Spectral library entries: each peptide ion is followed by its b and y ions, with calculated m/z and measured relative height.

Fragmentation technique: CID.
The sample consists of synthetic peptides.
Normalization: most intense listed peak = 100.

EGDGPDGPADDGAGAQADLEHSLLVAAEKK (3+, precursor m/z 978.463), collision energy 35
456.17:2 [b5] 475.29:3 [y4] 546.32:7 [y5] 548.33:5 [y10^2] 571.20:6 [b6] 612.85:3 [y11^2] 628.22:3 [b7] 645.39:5 [y6] 669.39:9 [y12^2] 725.27:2 [b8]
726.91:3 [y13^2] 758.48:4 [y7] 762.43:6 [y14^2] 796.31:2 [b9] 826.45:6 [y15^2] 861.97:6 [y16^2] 871.56:2 [y8] 890.48:25 [y17^2] 911.34:8 [b10] 926.00:2 [y18^2]
954.51:41 [y19^2] 958.59:6 [y9] 1012.03:31 [y20^2] 1026.36:5 [b11] 1031.91:1 [b22^2] 1069.54:32 [y21^2] 1088.46:1 [b23^2] 1095.65:5 [y10] 1105.06:2 [y22^2] 1145.00:8 [b24^2]
1153.58:60 [y23^2] 1154.42:43 [b13] 1182.10:100 [y24^2] 1194.53:4 [b25^2] 1211.44:2 [b14] 1224.69:3 [y11] 1230.05:1 [b26^2] 1239.61:6 [y25^2] 1265.57:3 [b27^2] 1282.48:2 [b15]
1288.14:1 [y26^2] 1330.09:2 [b28^2] 1337.78:3 [y12]

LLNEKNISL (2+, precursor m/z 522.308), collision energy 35
219.13:34 [y2] 227.18:34 [b2] 332.22:1 [y3] 341.22:6 [b3] 352.20:3 [y6^2] 356.70:2 [b6^2] 409.22:13 [y7^2] 413.25:5 [b7^2] 446.26:3 [y4] 456.76:47 [b8^2]
465.77:15 [y8^2] 470.26:11 [b4] 574.36:13 [y5] 598.36:3 [b5] 703.40:13 [y6] 712.40:5 [b6] 817.44:100 [y7] 825.48:63 [b7] 912.51:21 [b8] 930.53:6 [y8]

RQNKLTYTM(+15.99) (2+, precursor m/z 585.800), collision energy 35
166.05:6 [y1] 267.10:76 [y2] 285.17:6 [b2] 399.21:12 [b3] 430.16:53 [y3] 443.72:18 [y7^2] 452.75:18 [b7^2] 503.28:100 [b8^2] 527.30:53 [b4] 531.21:35 [y4]
640.39:82 [b5] 644.30:12 [y5] 741.44:71 [b6] 772.39:6 [y6] 886.43:6 [y7] 904.50:94 [b7] 1005.55:47 [b8]

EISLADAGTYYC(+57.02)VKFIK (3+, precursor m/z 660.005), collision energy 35
243.13:1 [b2] 397.73:4 [y6^2] 407.27:8 [y3] 560.80:2 [y8^2] 611.32:4 [y9^2] 629.31:1 [b6] 639.83:13 [y10^2] 675.35:11 [y11^2] 732.86:53 [y12^2] 768.38:100 [y13^2]
824.92:10 [y14^2] 859.91:1 [b15^2] 868.44:32 [y15^2]

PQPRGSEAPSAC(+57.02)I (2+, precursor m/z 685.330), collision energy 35
226.12:18 [b2] 292.13:21 [y2] 412.21:3 [b8^2] 479.27:5 [b4] 504.25:5 [b10^2] 536.29:5 [b5] 539.77:18 [b11^2] 547.25:74 [y5] 572.77:26 [y11^2] 618.29:34 [y6]
619.78:74 [b12^2] 623.33:11 [b6] 636.80:18 [y12^2] 752.37:34 [b7] 823.41:100 [b8] 920.46:8 [b9] 1007.49:8 [b10] 1078.53:61 [b11] 1144.54:97 [y11]

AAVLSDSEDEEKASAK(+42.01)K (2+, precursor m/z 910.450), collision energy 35
317.22:13 [y2] 355.23:9 [b4] 388.26:11 [y3] 442.27:5 [b5] 475.29:31 [y4] 546.32:36 [y5] 557.29:7 [b6] 632.31:18 [y11^2] 644.33:6 [b7] 673.31:1 [b13^2]
674.42:36 [y6] 689.82:10 [y12^2] 733.34:33 [y13^2] 752.34:1 [b15^2] 773.37:5 [b8] 789.88:100 [y14^2] 803.46:32 [y7] 837.40:3 [b16^2] 839.41:59 [y15^2] 874.93:12 [y16^2]
888.39:17 [b9] 932.50:42 [y8] 1017.44:11 [b10] 1047.53:49 [y9] 1146.48:20 [b11] 1176.57:28 [y10] 1263.61:78 [y11] 1274.57:8 [b12] 1345.61:34 [b13] 1378.63:50 [y12]
1432.64:21 [b14] 1465.67:73 [y13] 1503.68:14 [b15] 1578.75:18 [y14] 1673.79:13 [b16]

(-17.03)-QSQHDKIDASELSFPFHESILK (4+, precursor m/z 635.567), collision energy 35
187.14:1 [y3^2] 199.07:3 [b2] 242.81:4 [y6^3] 260.20:7 [y2] 274.14:2 [b7^3] 291.83:2 [y7^3] 295.18:2 [y5^2] 312.48:5 [b8^3] 324.18:1 [y8^3] 327.13:3 [b3]
336.16:3 [b9^3] 354.16:2 [b6^2] 363.71:25 [y6^2] 365.17:2 [b10^3] 373.28:2 [y3] 402.22:24 [y10^3] 408.18:1 [b11^3] 410.70:23 [b7^2] 437.25:6 [y7^2] 439.91:5 [y11^3]
445.88:5 [b12^3] 460.31:13 [y4] 464.19:9 [b4] 468.21:44 [b8^2] 474.89:3 [b13^3] 482.93:2 [y12^3] 485.77:100 [y8^2] 503.73:15 [b9^2] 535.62:3 [y14^3] 547.25:9 [b10^2]
556.26:4 [b15^3] 559.31:32 [y9^2] 573.96:4 [y15^3] 579.22:24 [b5] 589.36:27 [y5] 602.82:64 [y10^2] 605.28:5 [b16^3] 611.77:25 [b11^2] 650.97:9 [b17^3] 654.35:13 [y17^3]
659.36:69 [y11^2] 668.31:23 [b12^2] 692.69:23 [y18^3] 693.99:20 [b18^3] 707.31:25 [b6] 711.83:28 [b13^2] 723.00:19 [b19^3] 723.89:40 [y12^2] 726.41:51 [y6] 738.38:21 [y19^3]
760.69:5 [b20^3] 767.40:60 [y13^2] 781.07:2 [y20^3] 785.36:20 [b14^2] 798.39:4 [b21^3] 802.92:59 [y14^2] 810.08:3 [y21^3] 820.39:9 [b7] 833.89:2 [b15^2] 860.43:50 [y15^2]
873.48:19 [y7] 907.42:6 [b16^2] 916.98:8 [y16^2] 935.42:11 [b8] 970.54:65 [y8] 975.95:1 [b17^2] 981.02:1 [y17^2] 1006.46:6 [b9] 1040.47:2 [b18^2] 1083.99:5 [b19^2]
1093.49:3 [b10] 1107.07:1 [y19^2] 1117.60:7 [y9] 1140.53:20 [b20^2] 1204.64:9 [y10] 1222.53:2 [b11] 1317.72:1 [y11]

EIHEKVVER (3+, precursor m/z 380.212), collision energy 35
175.12:67 [y1] 251.65:33 [y4^2] 368.70:67 [b6^2] 403.23:67 [y3] 448.75:100 [y7^2] 482.76:33 [b8^2]

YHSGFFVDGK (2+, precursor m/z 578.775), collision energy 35
204.13:10 [y2] 301.13:58 [b2] 319.16:4 [y3] 370.16:6 [b6^2] 388.16:9 [b3] 418.23:1 [y4] 497.24:27 [y9^2] 565.30:4 [y5] 592.25:2 [b5] 712.37:2 [y6]
739.32:2 [b6] 769.39:21 [y7] 838.39:12 [b7] 856.42:100 [y8] 953.42:21 [b8] 1010.44:2 [b9]